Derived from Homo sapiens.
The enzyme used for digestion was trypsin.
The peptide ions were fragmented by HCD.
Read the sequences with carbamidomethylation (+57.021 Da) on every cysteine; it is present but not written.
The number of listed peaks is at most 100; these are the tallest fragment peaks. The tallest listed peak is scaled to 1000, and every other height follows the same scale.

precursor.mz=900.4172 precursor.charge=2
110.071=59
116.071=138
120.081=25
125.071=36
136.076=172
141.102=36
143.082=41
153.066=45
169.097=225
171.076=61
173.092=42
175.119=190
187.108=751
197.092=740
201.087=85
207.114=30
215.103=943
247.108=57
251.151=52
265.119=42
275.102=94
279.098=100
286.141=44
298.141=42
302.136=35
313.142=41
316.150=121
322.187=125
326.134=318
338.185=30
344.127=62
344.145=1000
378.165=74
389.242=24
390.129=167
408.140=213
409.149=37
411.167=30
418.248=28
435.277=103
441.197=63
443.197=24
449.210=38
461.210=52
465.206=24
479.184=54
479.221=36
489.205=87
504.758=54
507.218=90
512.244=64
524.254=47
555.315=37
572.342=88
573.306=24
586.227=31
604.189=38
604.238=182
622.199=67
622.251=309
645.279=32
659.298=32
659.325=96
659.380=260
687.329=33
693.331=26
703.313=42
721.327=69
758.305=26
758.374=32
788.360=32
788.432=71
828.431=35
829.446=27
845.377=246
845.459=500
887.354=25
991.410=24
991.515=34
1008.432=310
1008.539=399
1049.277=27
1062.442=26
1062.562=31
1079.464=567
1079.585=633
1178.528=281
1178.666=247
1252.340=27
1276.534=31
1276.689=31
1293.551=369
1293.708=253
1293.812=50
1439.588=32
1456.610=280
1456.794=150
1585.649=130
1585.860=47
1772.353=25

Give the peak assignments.
mz,ion
175.119,y1
322.187,y2
435.277,y3
215.103,b2
344.145,b3
418.248,y3-NH3
197.092,b2-H2O
326.134,b3-H2O
489.205,b4-H2O
116.071,a1
187.108,a2
316.150,a3
286.141,DVA internal
338.185,SHL internal
378.165,YDV internal
390.129,EYD-H2O internal
408.140,EYD internal
110.071,immonium H
120.081,immonium F
136.076,immonium Y

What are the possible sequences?
[+42.0106]-TAEYDVAYGESHLFR, 0.98

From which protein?
Collagen alpha-1(VI) chain (COL6A1, P12109), residues 991 to 1005.

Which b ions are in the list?
b2 and b3.